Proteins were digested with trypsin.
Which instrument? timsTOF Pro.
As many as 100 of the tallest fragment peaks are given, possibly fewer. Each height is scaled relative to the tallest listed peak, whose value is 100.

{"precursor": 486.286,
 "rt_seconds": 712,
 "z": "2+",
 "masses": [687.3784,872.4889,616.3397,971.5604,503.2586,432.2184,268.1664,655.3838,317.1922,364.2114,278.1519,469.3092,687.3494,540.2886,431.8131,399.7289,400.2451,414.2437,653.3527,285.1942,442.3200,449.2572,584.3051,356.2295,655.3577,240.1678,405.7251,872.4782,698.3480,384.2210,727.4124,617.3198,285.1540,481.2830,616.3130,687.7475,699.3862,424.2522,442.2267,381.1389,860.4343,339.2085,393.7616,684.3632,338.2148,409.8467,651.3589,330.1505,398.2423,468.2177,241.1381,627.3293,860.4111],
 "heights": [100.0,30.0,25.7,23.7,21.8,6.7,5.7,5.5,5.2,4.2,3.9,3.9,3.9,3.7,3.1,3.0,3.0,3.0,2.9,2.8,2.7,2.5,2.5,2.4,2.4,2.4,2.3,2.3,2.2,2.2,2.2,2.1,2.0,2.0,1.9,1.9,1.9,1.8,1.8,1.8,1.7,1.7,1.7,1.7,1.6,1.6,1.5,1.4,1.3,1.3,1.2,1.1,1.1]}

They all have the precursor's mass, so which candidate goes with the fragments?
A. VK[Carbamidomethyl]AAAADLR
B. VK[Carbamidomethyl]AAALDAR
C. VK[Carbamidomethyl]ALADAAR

VK[Carbamidomethyl]ALADAAR, option C.

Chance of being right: 90%
Annotation: 268.1664 [b2-NH3], 285.1942 [b2], 317.1922 [y3], 338.2148 [b3-H2O], 339.2085 [b3-NH3], 356.2295 [b3], 432.2184 [y4], 469.3092 [b4], 503.2586 [y5], 616.3397 [y6], 655.3838 [b6], 687.3784 [y7], 872.4889 [y8], 971.5604 [p]